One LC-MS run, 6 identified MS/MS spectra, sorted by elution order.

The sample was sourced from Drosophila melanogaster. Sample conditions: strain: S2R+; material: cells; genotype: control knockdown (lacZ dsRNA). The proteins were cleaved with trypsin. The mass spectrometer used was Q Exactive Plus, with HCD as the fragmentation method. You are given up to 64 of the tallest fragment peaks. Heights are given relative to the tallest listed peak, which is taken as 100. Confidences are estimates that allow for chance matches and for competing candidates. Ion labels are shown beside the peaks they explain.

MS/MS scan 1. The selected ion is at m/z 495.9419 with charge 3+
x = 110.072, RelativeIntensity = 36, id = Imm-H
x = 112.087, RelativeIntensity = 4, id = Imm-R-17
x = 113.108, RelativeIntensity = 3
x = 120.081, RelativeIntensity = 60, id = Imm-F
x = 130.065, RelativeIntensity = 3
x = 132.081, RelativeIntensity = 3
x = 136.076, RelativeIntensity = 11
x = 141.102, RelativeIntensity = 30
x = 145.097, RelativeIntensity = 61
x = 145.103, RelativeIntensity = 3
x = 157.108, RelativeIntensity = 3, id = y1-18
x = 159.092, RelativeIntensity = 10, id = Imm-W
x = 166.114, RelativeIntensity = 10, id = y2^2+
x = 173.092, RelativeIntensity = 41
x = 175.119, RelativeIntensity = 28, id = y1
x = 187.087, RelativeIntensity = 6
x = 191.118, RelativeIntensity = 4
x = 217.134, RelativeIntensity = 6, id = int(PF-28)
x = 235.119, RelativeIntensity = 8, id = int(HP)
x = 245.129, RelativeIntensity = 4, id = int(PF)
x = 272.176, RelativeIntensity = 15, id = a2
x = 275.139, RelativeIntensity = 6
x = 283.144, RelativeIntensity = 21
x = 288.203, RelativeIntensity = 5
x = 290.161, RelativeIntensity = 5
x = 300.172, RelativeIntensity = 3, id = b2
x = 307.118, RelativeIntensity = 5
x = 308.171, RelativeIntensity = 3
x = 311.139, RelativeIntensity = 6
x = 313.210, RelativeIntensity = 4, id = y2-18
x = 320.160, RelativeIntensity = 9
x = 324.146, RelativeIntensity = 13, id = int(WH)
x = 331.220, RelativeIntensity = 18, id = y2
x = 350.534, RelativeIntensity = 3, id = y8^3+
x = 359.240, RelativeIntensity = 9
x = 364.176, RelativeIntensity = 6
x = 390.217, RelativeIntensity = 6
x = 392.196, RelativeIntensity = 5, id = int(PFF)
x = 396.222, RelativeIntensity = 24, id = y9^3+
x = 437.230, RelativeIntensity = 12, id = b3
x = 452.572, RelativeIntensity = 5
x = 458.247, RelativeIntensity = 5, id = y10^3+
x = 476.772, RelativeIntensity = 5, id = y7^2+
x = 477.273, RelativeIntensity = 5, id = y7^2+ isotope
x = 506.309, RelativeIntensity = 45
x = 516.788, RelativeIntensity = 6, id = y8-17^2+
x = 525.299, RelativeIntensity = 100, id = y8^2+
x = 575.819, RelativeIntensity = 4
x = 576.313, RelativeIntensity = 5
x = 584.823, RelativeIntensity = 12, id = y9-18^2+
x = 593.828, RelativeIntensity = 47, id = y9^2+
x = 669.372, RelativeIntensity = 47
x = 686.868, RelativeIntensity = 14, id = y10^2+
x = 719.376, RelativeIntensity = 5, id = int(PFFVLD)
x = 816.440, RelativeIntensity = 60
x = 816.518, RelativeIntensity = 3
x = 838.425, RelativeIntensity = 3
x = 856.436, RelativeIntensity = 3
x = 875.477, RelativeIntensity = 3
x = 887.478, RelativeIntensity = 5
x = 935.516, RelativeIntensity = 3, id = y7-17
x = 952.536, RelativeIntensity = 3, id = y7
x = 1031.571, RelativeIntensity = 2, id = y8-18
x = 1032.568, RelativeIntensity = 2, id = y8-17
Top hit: IWHPFFVLDRR (very high, 99%)
Neutral mass: 1484.804 Da
Likely also present: TAFYFALR [z=2] - 173.092 [b2] | 288.203 [y2] | 320.160 [b3] | 359.240 [y3] | 506.309 [y4] | 669.372 [y5] | 816.440 [y6] | 887.478 [y7]

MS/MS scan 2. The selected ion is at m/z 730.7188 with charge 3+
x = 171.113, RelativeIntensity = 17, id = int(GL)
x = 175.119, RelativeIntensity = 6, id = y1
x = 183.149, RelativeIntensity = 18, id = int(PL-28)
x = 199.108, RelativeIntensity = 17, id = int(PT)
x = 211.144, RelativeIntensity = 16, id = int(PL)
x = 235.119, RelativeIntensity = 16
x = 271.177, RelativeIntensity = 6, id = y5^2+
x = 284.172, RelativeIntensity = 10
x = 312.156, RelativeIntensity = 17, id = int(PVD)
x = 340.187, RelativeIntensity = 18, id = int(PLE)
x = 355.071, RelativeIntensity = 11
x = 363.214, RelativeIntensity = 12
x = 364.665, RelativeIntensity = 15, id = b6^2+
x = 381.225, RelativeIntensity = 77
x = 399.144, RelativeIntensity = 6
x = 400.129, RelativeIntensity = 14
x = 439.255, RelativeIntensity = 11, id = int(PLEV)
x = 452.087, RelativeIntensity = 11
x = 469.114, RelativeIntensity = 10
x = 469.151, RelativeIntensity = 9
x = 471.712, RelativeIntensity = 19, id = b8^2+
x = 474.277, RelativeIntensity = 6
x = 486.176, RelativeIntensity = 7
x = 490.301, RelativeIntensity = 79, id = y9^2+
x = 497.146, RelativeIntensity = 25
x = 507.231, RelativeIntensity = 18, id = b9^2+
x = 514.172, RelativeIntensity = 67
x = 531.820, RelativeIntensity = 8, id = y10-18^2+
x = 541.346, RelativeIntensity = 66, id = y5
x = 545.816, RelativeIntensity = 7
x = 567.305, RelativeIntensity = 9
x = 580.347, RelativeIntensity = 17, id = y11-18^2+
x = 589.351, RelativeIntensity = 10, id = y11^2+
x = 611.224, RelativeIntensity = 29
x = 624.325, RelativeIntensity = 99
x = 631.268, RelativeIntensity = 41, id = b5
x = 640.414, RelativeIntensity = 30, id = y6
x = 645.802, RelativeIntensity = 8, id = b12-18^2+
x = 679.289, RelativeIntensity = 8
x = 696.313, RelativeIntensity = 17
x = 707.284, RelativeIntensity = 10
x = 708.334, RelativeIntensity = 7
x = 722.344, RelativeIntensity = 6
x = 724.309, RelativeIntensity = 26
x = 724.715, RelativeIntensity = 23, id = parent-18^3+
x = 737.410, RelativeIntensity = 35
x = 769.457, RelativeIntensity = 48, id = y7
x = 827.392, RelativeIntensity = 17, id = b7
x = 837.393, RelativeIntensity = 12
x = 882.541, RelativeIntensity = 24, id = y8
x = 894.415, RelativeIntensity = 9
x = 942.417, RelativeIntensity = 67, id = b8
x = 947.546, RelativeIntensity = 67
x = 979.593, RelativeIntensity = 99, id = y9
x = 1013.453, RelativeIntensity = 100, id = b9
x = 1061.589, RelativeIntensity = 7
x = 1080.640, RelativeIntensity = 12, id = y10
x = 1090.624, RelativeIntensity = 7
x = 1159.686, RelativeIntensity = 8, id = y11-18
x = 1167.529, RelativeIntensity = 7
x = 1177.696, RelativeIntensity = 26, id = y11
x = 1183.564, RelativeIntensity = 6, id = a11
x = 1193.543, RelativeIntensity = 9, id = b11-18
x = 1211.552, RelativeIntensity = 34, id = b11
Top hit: TRDEEPVDAPTPLEVPVGLR (very high, 99%)
Neutral mass: 2189.135 Da
Likely also present: C[Nethylmaleimide]GNNPLIGWPHK [z=2] - 284.172 [y2] | 381.225 [y3] | 400.129 [b3] | 514.172 [b4] | 567.305 [y4] | 611.224 [b5] | 624.325 [y5] | 724.309 [b6] | 737.410 [y6] | 837.393 [b7] | 894.415 [b8] | 947.546 [y8] | 1061.589 [y9]

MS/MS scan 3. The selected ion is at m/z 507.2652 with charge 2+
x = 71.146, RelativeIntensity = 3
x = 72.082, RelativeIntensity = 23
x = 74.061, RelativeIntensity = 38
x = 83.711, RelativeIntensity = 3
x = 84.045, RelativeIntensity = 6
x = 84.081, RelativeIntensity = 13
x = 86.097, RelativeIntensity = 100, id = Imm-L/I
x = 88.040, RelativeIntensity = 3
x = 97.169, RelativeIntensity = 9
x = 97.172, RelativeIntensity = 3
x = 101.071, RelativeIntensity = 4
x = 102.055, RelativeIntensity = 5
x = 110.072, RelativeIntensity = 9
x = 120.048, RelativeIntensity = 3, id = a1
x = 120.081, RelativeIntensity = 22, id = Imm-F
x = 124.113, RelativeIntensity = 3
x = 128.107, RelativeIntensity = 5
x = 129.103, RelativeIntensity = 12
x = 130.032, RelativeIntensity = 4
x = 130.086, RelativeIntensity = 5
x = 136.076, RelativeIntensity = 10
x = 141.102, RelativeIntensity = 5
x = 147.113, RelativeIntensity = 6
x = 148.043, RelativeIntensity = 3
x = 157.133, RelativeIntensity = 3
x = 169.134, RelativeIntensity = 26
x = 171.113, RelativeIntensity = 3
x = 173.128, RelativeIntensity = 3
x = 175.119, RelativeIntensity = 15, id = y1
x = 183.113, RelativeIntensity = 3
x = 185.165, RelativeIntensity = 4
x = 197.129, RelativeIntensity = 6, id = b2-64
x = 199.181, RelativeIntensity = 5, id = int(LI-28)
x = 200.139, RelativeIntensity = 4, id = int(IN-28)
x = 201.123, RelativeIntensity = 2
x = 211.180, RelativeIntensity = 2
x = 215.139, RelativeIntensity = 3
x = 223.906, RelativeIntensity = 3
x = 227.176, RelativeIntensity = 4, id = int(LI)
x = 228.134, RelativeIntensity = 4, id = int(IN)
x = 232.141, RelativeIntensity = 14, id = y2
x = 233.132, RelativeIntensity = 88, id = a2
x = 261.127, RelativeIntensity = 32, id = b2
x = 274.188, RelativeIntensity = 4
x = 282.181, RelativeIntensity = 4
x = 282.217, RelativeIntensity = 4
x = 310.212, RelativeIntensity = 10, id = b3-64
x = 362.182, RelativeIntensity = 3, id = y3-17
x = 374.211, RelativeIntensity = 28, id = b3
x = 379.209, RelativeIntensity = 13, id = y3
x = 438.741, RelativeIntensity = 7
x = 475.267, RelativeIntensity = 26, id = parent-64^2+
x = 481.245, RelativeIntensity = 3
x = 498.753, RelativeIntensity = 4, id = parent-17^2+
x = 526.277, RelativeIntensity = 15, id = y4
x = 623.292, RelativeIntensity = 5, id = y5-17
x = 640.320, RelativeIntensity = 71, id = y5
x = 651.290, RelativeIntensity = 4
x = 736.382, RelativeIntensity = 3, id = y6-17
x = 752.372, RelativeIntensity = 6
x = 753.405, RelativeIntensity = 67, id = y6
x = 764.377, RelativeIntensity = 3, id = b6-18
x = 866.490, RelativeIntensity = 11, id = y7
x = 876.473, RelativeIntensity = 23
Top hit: M[Oxidation]LINFFGR (very high, 99%)
Neutral mass: 1012.516 Da

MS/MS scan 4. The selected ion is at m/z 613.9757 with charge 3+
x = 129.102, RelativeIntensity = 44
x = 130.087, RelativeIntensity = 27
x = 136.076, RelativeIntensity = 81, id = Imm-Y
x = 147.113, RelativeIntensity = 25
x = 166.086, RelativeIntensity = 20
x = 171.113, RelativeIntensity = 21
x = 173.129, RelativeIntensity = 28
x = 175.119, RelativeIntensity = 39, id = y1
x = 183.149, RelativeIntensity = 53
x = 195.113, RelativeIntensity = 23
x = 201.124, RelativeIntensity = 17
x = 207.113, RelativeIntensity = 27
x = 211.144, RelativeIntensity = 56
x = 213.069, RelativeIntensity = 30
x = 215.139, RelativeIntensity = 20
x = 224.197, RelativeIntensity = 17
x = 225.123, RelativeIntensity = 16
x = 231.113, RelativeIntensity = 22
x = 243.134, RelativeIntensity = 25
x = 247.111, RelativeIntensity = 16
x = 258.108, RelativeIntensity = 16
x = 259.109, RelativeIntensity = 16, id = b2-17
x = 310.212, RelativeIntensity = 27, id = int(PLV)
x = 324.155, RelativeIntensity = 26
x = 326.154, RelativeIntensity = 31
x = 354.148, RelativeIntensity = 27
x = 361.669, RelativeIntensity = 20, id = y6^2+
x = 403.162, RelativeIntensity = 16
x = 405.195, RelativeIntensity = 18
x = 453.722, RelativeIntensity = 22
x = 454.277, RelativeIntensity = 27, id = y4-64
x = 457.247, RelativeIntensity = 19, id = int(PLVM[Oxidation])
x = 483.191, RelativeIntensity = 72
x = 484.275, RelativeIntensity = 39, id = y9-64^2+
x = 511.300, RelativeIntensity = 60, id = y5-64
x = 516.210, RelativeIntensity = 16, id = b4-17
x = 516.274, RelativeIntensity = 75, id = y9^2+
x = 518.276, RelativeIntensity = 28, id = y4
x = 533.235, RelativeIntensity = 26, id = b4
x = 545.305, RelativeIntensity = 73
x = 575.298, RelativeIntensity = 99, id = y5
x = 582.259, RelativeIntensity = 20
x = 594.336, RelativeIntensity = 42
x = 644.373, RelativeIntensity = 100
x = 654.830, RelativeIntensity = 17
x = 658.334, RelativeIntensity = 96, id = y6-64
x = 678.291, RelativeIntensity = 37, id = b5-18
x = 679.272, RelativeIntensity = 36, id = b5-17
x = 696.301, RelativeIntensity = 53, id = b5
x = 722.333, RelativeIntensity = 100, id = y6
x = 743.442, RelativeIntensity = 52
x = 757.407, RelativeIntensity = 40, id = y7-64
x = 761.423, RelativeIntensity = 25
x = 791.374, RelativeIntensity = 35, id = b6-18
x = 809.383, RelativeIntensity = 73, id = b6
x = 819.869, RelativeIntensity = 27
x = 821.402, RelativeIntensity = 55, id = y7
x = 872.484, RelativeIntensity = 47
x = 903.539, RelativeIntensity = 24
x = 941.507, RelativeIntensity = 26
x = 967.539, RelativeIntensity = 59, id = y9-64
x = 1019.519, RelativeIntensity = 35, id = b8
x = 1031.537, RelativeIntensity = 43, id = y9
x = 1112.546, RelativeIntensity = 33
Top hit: QFEQYLPLVM[Oxidation]GPVM[Oxidation]R (very high, 99%)
Neutral mass: 1838.905 Da

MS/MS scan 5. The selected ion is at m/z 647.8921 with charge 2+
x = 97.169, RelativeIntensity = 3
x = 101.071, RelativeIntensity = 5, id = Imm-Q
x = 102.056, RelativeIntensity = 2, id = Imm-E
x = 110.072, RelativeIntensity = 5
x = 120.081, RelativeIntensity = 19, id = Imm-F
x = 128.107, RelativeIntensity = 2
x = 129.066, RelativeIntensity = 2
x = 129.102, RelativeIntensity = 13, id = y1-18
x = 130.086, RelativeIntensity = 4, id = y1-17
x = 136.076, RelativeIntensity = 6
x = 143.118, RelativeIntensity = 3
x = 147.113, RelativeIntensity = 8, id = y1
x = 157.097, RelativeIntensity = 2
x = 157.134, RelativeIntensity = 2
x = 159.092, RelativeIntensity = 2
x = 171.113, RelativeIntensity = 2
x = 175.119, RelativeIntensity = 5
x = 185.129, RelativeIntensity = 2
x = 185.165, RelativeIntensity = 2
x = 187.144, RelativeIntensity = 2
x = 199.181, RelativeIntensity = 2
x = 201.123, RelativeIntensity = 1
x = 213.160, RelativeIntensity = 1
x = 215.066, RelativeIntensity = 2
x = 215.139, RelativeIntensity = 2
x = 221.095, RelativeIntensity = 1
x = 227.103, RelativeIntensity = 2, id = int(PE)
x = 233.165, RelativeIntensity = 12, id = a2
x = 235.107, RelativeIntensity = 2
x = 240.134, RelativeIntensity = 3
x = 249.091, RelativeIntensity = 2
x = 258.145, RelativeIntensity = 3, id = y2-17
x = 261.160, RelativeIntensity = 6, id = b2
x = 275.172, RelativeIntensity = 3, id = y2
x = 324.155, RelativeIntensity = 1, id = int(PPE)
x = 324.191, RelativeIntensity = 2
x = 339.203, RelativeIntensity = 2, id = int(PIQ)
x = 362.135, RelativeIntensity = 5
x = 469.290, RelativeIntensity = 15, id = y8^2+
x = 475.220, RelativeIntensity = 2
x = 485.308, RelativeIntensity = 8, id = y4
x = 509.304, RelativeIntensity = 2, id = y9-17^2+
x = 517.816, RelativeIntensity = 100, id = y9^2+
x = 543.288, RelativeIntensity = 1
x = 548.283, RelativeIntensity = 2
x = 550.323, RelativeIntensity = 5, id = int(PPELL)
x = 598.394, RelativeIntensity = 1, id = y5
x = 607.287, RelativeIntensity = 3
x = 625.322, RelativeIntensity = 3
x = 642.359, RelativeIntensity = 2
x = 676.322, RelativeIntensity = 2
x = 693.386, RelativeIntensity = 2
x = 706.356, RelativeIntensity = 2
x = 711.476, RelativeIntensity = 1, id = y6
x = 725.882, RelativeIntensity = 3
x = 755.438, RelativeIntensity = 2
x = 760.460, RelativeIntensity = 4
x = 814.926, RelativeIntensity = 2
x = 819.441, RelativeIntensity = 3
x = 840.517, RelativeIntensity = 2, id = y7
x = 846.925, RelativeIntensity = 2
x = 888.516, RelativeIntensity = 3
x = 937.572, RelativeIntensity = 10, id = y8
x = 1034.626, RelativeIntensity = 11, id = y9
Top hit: IFPPELLPIQK (very high, 99%)
Neutral mass: 1293.770 Da

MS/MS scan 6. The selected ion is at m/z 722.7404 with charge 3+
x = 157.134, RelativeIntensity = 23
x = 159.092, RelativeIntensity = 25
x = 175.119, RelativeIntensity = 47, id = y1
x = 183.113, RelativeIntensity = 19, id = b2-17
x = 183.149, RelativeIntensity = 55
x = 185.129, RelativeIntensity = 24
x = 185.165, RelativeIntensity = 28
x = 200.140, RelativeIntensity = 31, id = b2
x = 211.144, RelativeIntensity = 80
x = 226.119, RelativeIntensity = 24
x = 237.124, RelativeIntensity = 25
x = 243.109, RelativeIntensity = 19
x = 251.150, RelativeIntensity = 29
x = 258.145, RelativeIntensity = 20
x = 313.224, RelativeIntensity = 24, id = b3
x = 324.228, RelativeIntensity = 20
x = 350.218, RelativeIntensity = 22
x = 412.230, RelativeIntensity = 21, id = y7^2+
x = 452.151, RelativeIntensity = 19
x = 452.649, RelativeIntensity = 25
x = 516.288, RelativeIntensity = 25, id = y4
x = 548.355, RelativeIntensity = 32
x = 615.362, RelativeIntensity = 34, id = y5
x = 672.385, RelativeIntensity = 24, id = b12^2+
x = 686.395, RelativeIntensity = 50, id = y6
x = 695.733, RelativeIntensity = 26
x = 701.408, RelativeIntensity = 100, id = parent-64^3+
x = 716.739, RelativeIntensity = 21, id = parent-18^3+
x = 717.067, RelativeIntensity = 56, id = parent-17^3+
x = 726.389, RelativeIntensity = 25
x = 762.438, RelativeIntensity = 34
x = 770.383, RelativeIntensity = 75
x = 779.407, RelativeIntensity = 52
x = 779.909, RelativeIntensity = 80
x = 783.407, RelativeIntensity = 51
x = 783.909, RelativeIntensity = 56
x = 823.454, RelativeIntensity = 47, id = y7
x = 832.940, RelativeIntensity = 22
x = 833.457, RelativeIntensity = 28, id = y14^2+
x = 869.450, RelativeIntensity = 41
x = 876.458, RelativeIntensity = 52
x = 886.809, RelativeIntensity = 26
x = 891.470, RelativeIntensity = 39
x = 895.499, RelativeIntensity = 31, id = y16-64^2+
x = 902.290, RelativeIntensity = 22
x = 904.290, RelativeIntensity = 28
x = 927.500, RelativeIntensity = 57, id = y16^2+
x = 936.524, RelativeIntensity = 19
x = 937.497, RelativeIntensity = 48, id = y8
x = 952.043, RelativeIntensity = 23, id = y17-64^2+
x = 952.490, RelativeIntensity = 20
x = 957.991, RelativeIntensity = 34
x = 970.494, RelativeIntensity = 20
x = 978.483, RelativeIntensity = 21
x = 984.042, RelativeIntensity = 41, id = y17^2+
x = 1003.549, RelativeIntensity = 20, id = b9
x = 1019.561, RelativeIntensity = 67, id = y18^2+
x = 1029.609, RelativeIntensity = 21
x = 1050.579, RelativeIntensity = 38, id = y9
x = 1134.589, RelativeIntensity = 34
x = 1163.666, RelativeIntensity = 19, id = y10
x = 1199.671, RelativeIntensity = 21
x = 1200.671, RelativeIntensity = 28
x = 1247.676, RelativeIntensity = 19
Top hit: KAISTEIM[Oxidation]LLLNHAVNINR (very high, 99%)
Neutral mass: 2165.199 Da